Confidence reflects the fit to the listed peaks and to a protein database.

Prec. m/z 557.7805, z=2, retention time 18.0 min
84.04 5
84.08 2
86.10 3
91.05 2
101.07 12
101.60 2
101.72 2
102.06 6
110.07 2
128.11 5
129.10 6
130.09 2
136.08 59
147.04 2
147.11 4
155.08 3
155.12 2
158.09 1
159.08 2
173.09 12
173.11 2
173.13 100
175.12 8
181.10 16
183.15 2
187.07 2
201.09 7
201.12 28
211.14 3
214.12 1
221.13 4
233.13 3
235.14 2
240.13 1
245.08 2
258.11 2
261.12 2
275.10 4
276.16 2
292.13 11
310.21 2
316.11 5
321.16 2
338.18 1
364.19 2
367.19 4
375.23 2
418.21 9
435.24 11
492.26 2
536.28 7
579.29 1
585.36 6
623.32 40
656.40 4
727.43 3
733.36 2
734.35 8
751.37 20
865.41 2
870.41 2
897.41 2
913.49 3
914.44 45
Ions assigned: 84.04: Q-NH3 immonium; 101.07: Q immonium; 136.08: Y immonium; 158.09: y1-NH3; 173.13: a2; 175.12: y1; 201.12: b2; 233.13: int(PY-CO); 261.12: int(PY); 292.13: int(YQ); 321.16: y2-NH3; 338.18: y2; 364.19: b3; 367.19: y6-H2O++; 418.21: y3-NH3; 435.24: y3; 536.28: y4; 623.32: y5; 733.36: y6-H2O; 734.35: y6-NH3; 751.37: y6; 897.41: y7-NH3; 914.44: y7
Plausible peptides:
1. TVYQSTPYR, probability 99%
Precursor error: +0.9 ppm; Share of listed intensity explained: 73%; Cleavages seen: 7 of 8; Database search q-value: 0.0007; Termini: one end was not made by the enzyme

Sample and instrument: Proteins were proteolysed with trypsin. Fragmentation = HCD.